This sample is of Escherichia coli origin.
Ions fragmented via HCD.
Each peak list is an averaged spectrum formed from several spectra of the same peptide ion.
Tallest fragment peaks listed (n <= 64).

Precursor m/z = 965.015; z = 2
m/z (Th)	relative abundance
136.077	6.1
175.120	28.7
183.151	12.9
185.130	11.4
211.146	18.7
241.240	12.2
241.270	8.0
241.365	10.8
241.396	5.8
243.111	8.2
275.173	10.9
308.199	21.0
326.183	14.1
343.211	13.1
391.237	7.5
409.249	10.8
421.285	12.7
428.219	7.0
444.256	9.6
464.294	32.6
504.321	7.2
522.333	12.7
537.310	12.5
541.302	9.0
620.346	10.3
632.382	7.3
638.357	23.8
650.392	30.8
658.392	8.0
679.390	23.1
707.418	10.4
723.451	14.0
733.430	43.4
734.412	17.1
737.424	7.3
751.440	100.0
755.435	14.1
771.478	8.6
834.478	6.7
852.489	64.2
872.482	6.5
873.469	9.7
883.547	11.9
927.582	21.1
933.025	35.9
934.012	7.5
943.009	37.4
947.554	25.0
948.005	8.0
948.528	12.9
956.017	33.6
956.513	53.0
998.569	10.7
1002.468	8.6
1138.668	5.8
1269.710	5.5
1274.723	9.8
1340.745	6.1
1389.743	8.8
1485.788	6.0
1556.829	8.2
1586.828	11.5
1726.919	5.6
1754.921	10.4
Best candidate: ANGLSEAMLDRLTLTPAR (almost certain)
Modifications: none
Molecular formula: C81H141N25O27S
Share of listed intensity explained: 28%
Peak assignments:
ion	m/z
y(1)	175.12
b(3)	243.11
y(3)-NH3	326.18
y(3)	343.21
y(4)	444.26
y(6)	658.39
y(12)++	679.39
y(7)	771.48
y(16)++	872.48
y(8)	927.58
precursor-H2O++	956.02
precursor-NH3++	956.51
b(10)	1002.47
y(10)-NH3	1138.67
y(11)-NH3	1269.71
y(12)-NH3	1340.75
b(14)	1485.79
y(14)-NH3	1556.83
b(15)	1586.83
y(16)-NH3	1726.92
b(17)	1754.92